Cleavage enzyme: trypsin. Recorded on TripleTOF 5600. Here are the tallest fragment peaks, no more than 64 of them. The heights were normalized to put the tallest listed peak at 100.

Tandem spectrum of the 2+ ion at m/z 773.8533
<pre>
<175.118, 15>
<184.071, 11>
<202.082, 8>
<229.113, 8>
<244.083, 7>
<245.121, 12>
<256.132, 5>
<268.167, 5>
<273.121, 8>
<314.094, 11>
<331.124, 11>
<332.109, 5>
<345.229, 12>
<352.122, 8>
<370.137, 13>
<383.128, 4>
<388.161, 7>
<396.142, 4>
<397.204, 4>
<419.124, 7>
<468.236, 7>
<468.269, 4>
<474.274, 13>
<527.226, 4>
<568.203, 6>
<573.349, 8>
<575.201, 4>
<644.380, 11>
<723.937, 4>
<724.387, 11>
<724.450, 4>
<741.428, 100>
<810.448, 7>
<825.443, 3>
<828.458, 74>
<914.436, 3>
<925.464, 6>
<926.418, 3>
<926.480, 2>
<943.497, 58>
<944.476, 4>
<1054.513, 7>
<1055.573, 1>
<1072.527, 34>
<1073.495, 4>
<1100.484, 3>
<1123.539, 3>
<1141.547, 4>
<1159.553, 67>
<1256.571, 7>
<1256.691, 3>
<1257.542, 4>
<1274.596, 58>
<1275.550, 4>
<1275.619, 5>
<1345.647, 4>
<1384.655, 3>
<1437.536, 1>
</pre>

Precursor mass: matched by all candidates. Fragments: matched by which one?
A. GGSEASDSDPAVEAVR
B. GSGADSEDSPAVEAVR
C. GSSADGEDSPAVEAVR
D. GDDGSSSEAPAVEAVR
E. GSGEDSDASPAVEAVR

GSGADSEDSPAVEAVR, labeled B. Matches among the b and y ions: 9 for A, 13 for B, 8 for C, 5 for D and 9 for E.

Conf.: confident
Labelled peaks: {"y(1)": 175.12, "y(3)": 345.23, "y(4)": 474.27, "y(6)": 644.38, "y(7)": 741.43, "y(8)": 828.46, "y(9)": 943.50, "y(10)": 1072.53, "y(11)": 1159.55, "y(12)": 1274.60, "y(13)": 1345.65, "b(3)": 202.08, "b(4)": 273.12, "y(7)-NH3": 724.39, "y(8)-H2O": 810.45, "y(9)-H2O": 925.46, "y(10)-H2O": 1054.51, "y(11)-H2O": 1141.55, "y(12)-H2O": 1256.57, "y(12)-NH3": 1257.54, "y(14)-H2O": 1384.66, "b(3)-H2O": 184.07, "b(5)-H2O": 370.14, "int SPA": 256.13, "int PAV": 268.17, "int SGAD": 331.12, "int DSE": 332.11}